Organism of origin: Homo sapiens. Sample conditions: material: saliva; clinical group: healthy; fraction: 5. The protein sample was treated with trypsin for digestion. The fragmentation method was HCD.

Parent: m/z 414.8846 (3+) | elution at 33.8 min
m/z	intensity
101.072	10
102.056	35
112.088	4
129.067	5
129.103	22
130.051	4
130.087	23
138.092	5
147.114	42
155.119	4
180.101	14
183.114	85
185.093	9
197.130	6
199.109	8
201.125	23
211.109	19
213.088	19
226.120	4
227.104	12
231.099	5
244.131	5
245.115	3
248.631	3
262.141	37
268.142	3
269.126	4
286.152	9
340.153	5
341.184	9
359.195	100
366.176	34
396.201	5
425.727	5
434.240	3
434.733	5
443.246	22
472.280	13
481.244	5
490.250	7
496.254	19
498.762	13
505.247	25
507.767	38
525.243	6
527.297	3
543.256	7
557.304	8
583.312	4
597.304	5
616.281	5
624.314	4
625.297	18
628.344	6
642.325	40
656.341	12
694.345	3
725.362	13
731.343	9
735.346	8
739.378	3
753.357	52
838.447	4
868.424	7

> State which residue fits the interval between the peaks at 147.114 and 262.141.
The interval measures 115.027 and matches aspartate (D), residue mass 115.027.

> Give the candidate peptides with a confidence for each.
EVEREQLPDK
How sure: 99%

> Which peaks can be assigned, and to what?
- 101.072: imm. Q
- 102.056: a1
- 112.088: imm. R-NH3
- 129.103: y1-H2O
- 130.087: y1-NH3
- 147.114: y1
- 180.101: y3²⁺
- 185.093: int(PD-CO)
- 201.125: a2
- 211.109: b2-H2O
- 213.088: int(PD)
- 244.131: y2-H2O
- 245.115: y2-NH3
- 248.631: b4-H2O²⁺
- 262.141: y2
- 268.142: int(ER-H2O)
- 286.152: int(ER)
- 340.153: b3-H2O
- 341.184: y3-H2O
- 359.195: y3
- 434.240: y7-H2O²⁺
- 434.733: y7-NH3²⁺
- 443.246: y7²⁺
- 472.280: y4
- 496.254: b4-H2O
- 498.762: y8-H2O²⁺
- 507.767: y8²⁺
- 527.297: int(REQL)
- 543.256: int(EREQ)
- 557.304: y9²⁺
- 583.312: y5-NH3
- 625.297: b5-H2O
- 753.357: b6-H2O